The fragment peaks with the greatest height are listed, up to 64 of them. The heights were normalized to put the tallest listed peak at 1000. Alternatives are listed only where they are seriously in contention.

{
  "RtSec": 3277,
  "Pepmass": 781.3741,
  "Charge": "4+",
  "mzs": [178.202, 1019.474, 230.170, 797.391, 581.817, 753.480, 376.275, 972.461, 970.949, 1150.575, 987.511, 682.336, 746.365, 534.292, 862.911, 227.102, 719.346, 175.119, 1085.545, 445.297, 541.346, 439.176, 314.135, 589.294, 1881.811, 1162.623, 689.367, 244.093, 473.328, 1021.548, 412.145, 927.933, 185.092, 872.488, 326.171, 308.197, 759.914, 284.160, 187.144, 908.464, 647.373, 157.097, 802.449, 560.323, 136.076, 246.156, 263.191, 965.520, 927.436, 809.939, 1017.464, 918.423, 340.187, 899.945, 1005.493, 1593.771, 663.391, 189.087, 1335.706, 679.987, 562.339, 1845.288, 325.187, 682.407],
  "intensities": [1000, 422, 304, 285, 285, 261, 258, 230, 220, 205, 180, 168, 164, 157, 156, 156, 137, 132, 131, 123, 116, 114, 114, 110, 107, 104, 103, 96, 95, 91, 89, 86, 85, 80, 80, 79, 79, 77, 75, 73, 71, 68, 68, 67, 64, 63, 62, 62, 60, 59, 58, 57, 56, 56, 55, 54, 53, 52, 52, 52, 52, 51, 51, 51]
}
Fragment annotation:
175.119 y1
589.294 y5
1162.623 y8
581.817 y8^2
719.346 y10^2
1593.771 y12
797.391 y12^2
862.911 y13^2
927.436 y14^2
970.949 y15^2
1019.474 y16^2
679.987 y16^3
439.176 b4
746.365 b7
972.461 b9
1085.545 b10
918.423 y14-18^2
908.464 b9-64
1021.548 b10-64
308.197 int PPL
314.135 int PSE
340.187 int LPE
534.292 int PPLPE
647.373 int PPLPEI
689.367 int DSEK[TMT6plex]
230.170 intact tag
927.933 y14^2 iso1
Rank 1: M[Oxidation]PGHPPLPEIPSEMGVC[Carbamidomethyl]DSEK[TMT6plex]PESTR
Probability: 0.55
Other candidates: MP[Oxidation]GHPPLPEIPSEMGVC[Carbamidomethyl]DSEK[TMT6plex]PESTR (0.30)
Too few site-determining ions to place the modification firmly.
Protein: Golgi-specific brefeldin A-resistance guanine nucleotide exchange factor 1 (Gbf1, Q6DFZ1) | Taxon: Mus musculus | Observed mass: 3121.467 Da

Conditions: The material is from Mus musculus. Sample details: run type: fraction series; material: liver; genotype: Hlcs floxed; time: 24 h fasted; tmt mix: eGFP-injected control and iCre-injected Hlcs liver knockout; fraction: 23. The digesting enzyme was trypsin. Setup: Orbitrap Fusion Lumos, HCD.